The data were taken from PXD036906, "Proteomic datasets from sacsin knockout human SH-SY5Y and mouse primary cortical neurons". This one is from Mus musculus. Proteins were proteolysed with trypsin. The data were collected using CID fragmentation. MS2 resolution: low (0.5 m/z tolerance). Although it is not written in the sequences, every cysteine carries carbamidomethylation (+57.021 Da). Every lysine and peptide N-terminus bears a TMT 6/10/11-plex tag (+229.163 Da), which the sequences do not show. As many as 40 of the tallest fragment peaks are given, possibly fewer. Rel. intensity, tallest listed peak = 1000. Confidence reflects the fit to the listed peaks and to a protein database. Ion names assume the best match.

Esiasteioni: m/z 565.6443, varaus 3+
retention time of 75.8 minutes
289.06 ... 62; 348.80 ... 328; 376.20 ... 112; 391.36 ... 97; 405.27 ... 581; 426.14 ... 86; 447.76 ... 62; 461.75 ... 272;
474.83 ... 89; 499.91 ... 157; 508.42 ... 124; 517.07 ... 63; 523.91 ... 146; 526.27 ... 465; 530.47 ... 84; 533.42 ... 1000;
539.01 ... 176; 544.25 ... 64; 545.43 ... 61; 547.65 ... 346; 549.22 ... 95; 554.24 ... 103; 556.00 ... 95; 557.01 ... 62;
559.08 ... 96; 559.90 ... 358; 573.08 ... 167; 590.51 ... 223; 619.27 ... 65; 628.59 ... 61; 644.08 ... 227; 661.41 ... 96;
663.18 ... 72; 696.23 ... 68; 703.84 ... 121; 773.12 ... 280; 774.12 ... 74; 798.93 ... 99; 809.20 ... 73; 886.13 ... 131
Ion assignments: 289.06 [y2 +NR], 426.14 [y3 +H], 573.08 [y4 +F], 644.08 [y5 +A], 773.12 [y6 +E], 886.13 [y7 +L], 499.91 [y8 2+ +L], 696.23 [b4], 348.80 [b4 2+], 809.20 [b5 +L], 405.27 [b5 2+], 461.75 [b6 2+ +L], 526.27 [b7 2+ +E], 703.84 [b10 2+ +AFH], 549.22 [b3-H2O], 517.07 [b7-H2O 2+], 539.01 [a3], 774.12 [y6 M+1]
Matches:
* LSHELLEAFHNR: 99%
Formula: C73[13C]4H120N21[15N]O21; Calculated mass: 1693.9103 Da; Precursor mass error: +0.5 ppm; Share of listed intensity explained: 49%; Bonds covered: 7 of 11; Organism: Mus musculus; Neutral mass: 1693.911 Da; Order not fixed by the main ion series: L1-E4, N11-R12